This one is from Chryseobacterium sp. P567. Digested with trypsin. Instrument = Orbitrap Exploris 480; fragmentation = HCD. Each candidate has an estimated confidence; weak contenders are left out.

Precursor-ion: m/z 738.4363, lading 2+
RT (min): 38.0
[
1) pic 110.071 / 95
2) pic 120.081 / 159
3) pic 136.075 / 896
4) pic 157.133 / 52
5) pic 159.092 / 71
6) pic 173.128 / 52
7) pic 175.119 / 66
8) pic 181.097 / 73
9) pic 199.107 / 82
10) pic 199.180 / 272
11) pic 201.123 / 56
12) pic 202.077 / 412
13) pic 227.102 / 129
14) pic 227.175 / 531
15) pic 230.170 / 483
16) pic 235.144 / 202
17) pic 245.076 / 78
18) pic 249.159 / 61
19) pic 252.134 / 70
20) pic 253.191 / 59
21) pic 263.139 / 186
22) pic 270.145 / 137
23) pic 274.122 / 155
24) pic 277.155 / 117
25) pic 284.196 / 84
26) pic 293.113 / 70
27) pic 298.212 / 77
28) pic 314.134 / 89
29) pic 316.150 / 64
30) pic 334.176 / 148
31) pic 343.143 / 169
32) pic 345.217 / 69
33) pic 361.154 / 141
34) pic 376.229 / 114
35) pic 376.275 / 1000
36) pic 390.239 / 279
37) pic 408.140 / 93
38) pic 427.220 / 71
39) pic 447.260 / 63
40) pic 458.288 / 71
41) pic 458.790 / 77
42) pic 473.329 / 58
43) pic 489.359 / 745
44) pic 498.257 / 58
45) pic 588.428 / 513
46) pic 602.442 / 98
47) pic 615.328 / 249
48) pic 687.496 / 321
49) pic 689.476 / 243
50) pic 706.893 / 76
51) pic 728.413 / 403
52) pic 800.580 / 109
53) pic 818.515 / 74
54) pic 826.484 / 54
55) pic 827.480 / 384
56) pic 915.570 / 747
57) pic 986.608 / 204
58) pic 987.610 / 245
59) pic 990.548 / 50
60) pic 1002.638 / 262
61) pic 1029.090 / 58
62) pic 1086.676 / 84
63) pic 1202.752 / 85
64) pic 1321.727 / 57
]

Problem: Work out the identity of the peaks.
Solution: 230.170 = tag ion, 274.122 = b2, 316.150 = internal-ISD, 343.143 = b3-H2O, 361.154 = b3, 376.275 = y1, 489.359 = y2, 588.428 = y3, 687.496 = y4, 800.580 = y5, 1002.638 = y7, 1202.752 = y9

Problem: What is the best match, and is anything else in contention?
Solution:
- LC[+57.0215]SISDLVVIK[+229.1629]: 99%

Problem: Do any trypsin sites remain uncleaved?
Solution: Zero.

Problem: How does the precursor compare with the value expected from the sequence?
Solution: Compared with the calculated m/z (738.4389), the error amounts to -3.5 ppm.